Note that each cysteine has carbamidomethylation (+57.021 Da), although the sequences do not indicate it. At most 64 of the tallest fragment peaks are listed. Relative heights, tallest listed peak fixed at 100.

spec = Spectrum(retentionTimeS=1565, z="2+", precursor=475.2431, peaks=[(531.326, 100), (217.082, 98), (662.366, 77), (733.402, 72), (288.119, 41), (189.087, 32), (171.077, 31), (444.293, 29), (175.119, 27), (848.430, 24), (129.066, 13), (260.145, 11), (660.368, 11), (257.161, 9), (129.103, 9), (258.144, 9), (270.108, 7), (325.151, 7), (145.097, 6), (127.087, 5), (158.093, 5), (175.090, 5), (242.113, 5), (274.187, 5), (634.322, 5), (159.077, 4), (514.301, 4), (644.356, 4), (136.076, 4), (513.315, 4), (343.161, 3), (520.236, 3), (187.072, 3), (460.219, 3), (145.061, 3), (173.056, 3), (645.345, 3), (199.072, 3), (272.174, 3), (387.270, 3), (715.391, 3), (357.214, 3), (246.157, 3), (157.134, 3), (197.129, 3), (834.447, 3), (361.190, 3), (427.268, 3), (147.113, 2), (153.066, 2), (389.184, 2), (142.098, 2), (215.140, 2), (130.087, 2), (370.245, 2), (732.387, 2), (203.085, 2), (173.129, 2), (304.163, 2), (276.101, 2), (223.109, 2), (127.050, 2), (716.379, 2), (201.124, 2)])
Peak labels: 531.326 [y5], 217.082 [b2], 662.366 [y6], 733.402 [y7], 288.119 [b3], 189.087 [a2], 444.293 [y4], 175.119 [y1], 848.430 [y8], 257.161 [y2-NH3], 258.144 [int SGL], 270.108 [b3-H2O], 158.093 [y1-NH3], 175.090 [int AM-CO], 274.187 [y2], 159.077 [int N(deam)A-CO], 514.301 [y5-NH3], 644.356 [y6-H2O], 513.315 [y5-H2O], 187.072 [int N(deam)A], 145.061 [int SG], 645.345 [y6-NH3], 199.072 [b2-H2O], 387.270 [y3], 715.391 [y7-H2O], 357.214 [int SGLV], 427.268 [y4-NH3], 389.184 [int MSGL], 370.245 [y3-NH3], 203.085 [int AM], 276.101 [int MSG], 127.050 [int SG-H2O], 716.379 [y7-NH3]
Suggested sequence: TN(deam)AMSGLVR (confidence 99%)
Modified residues: deamidation on N2
Elemental formula: C38H68N12O14S
Calculated monoisotopic mass: 948.4699 Da
Bond coverage: 8 of 8
Species: Homo sapiens
Precursor neutral mass: 948.472 Da

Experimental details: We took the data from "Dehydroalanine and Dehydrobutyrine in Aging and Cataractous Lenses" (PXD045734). The sample is from Homo sapiens. The sample: material: lens fiber cells; extract: urea-insoluble fraction. For digestion, trypsin was used. Instrument = Q Exactive; fragmentation = HCD.